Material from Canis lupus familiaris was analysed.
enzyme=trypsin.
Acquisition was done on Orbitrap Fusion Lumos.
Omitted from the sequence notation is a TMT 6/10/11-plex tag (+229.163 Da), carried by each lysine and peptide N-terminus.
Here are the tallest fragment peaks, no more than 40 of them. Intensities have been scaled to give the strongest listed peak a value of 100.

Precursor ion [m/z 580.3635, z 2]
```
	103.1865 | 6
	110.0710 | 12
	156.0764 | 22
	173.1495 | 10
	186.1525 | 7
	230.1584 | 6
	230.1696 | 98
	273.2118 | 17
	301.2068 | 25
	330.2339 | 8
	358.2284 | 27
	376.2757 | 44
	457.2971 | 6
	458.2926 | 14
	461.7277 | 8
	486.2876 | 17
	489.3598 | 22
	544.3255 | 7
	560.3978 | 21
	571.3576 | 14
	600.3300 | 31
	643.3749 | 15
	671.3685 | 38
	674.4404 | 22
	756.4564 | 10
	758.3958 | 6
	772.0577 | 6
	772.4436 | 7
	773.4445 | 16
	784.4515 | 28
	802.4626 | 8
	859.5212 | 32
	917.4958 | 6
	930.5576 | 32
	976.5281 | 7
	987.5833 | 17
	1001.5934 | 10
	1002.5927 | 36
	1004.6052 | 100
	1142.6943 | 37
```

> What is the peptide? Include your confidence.
AGQNALK - 99%

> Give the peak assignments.
230.1696 -> intact tag | 273.2118 -> a1 | 301.2068 -> b1 | 330.2339 -> a2 | 358.2284 -> b2 | 376.2757 -> y1 | 458.2926 -> a3 | 486.2876 -> b3 | 489.3598 -> y2 | 560.3978 -> y3 | 571.3576 -> parent-H2O++ | 600.3300 -> b4 | 643.3749 -> a5 | 671.3685 -> b5 | 674.4404 -> y4 | 756.4564 -> a6 | 784.4515 -> b6 | 859.5212 -> y6